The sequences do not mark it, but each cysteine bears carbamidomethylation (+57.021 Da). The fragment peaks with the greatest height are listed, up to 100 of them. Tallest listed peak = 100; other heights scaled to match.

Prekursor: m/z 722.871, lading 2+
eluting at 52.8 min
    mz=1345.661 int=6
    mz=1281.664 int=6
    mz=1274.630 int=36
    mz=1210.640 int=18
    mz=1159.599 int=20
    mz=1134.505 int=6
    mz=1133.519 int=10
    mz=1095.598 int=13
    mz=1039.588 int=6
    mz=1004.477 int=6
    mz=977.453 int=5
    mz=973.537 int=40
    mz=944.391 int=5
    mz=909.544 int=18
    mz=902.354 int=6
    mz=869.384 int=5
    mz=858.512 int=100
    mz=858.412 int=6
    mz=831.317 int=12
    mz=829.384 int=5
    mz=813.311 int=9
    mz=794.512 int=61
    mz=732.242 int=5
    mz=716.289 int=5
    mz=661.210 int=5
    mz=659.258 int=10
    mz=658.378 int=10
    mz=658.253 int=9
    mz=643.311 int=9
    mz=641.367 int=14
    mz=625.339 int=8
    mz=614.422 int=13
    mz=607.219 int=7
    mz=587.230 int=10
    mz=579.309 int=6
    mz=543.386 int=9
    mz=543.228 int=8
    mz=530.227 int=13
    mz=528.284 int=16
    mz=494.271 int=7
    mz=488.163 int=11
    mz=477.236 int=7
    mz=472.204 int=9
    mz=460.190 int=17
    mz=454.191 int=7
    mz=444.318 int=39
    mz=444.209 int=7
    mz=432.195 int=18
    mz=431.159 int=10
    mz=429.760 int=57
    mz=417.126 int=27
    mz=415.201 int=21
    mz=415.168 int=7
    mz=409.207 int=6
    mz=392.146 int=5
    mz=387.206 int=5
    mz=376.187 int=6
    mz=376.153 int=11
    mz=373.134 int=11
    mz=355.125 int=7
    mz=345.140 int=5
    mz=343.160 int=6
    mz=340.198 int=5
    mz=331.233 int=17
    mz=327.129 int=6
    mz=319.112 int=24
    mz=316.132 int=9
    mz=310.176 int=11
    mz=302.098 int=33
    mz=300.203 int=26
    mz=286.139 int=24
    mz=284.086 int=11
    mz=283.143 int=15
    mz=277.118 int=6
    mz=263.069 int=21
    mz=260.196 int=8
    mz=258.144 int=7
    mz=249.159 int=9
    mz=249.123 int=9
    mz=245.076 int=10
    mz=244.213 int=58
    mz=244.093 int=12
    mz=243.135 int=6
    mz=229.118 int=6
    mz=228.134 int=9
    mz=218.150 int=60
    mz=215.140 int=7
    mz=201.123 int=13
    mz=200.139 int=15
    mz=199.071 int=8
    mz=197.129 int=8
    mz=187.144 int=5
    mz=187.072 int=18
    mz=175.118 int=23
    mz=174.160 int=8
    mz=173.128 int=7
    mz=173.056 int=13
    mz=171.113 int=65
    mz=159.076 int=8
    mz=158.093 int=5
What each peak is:
218.150  y2 +AK
331.233  y3 +I
444.318  y4 +L
543.386  y5 +V
614.422  y6 +A
858.512  y8 +PM(ox)
429.760  y8(2+)
973.537  y9 +D
1159.599  y11 +GE
1274.630  y12 +D
1345.661  y13 +A
171.113  b2 +VA
286.139  b3 +D
343.160  b4 +G
472.204  b5 +E
587.230  b6 +D
831.317  b8 +PM(ox)
902.354  b9 +A
200.139  y2-H2O
201.123  y2-NH3
794.512  y8-CH4SO
909.544  y9-CH4SO
1095.598  y11-CH4SO
1281.664  y13-CH4SO
454.191  b5-H2O
813.311  b8-H2O
258.144  a3
444.209  a5
244.093  internal ADG
284.086  internal DGE-H2O
302.098  internal DGE
316.132  internal PM(ox)A
373.134  internal ADGE
415.201  internal PM(ox)AV
417.126  internal DGED
431.159  internal DPM(ox)A
528.284  internal PM(ox)AVL
641.367  internal PM(ox)AVLI
Potential peptides: {"VADGEDPM(ox)AVLIAK": 0.99}
Mods: oxidation on M8 | Molecular formula: C62H105N15O22S | Monoisotopic mass: 1443.7279 Da | Share of listed intensity explained: 58% | Bonds covered: 11 of 13 | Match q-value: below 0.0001

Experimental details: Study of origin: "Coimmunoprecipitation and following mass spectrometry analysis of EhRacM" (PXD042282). Source species: Entamoeba histolytica HM-1:IMSS. Digestion was done with trypsin. Acquisition was done on Orbitrap Fusion Lumos.